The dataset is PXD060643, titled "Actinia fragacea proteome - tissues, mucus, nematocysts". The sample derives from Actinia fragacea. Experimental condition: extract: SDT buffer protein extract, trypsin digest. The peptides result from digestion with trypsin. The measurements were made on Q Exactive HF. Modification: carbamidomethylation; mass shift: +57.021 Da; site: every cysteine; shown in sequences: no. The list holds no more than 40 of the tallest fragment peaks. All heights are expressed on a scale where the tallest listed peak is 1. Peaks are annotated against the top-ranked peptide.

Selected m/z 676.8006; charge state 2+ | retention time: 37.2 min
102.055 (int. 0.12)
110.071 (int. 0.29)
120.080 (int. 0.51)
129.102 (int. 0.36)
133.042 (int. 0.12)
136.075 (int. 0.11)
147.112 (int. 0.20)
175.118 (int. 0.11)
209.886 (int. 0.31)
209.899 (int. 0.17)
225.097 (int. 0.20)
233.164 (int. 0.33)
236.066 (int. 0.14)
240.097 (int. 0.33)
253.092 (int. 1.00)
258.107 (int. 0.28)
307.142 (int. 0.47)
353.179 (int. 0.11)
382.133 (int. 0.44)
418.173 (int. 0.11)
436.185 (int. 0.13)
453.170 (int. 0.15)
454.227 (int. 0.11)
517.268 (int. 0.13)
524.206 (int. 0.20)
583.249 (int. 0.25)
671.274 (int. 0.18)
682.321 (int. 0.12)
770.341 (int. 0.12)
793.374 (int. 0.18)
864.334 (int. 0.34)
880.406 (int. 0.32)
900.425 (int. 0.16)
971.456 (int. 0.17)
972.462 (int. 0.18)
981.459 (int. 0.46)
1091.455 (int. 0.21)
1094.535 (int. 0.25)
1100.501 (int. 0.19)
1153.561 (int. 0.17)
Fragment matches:
- y1 +K, 147.112
- y2 +C, 307.142
- y3 +E, 436.185
- y4 +F, 583.249
- y5 +V, 682.321
- y7 +AF, 900.425
- y8 +A, 971.456
- y9 +E, 1100.501
- b2 +DH, 253.092
- b3 +E, 382.133
- b4 +A, 453.170
- b5 +A, 524.206
- b6 +F, 671.274
- b7 +V, 770.341
- y1-H2O, 129.102
- y3-H2O, 418.173
- a2, 225.097
- imm. E, 102.055
- imm. H, 110.071
- imm. F, 120.080
- imm. C(cam), 133.042
- y8 M+1, 972.462
First choice: DHEAAFVFECK
Estimated confidence: 99%
Modifications: only the fixed ones; Theoretical neutral mass: 1351.5867 Da; Error: -0.0 ppm; Order taken from the database: D1-H2